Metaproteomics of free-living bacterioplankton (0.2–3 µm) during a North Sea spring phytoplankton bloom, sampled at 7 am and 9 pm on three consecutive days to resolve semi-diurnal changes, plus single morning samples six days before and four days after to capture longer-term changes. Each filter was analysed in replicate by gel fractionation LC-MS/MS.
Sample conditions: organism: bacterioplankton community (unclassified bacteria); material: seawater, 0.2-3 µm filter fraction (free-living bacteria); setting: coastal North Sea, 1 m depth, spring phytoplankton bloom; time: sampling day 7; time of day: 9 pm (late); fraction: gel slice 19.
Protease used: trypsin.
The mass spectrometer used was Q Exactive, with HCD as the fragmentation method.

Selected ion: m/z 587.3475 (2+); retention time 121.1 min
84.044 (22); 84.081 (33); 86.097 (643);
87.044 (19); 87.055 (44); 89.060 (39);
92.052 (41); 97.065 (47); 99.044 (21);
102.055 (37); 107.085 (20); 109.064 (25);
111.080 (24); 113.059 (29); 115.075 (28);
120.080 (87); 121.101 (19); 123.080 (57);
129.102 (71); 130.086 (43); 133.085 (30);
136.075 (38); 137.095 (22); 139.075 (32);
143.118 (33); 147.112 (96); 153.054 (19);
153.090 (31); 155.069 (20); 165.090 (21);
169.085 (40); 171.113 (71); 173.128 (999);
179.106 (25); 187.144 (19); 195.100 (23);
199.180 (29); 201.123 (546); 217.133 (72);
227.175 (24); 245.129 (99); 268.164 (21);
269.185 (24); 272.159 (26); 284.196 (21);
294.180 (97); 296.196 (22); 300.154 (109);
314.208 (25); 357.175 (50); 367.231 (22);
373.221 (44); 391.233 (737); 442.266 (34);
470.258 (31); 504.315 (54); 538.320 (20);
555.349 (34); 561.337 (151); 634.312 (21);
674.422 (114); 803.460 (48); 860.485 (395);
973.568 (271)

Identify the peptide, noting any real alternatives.
SLLGELGLPFK
How sure: 99%

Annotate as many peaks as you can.
84.04: E-H2O immonium
84.08: K-NH3 immonium
86.10: L/I immonium
102.06: E immonium
120.08: F immonium
129.10: y1-H2O
130.09: y1-NH3
143.12: int. LG-CO
147.11: y1
171.11: int. LG
173.13: a2
199.18: int. LL-CO
201.12: b2
217.13: int. PF-CO
227.18: int. LL
245.13: int. PF
268.16: int. GLP
284.20: int. LLG
294.18: y2
296.20: b3-H2O
300.15: int. LGE
314.21: b3
357.18: int. GELG
373.22: y3-H2O
391.23: y3
504.32: y4
561.34: y5
674.42: y6
803.46: y7
860.49: y8
973.57: y9

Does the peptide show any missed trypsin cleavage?
No, none.

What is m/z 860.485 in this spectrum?
The signal at m/z 860.485 corresponds to y8, namely the last 8 residues (GELGLPFK), charge 1+.

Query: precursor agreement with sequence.
We calculate m/z 587.3475, so the error is -0.1 ppm.

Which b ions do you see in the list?
b2 and b3.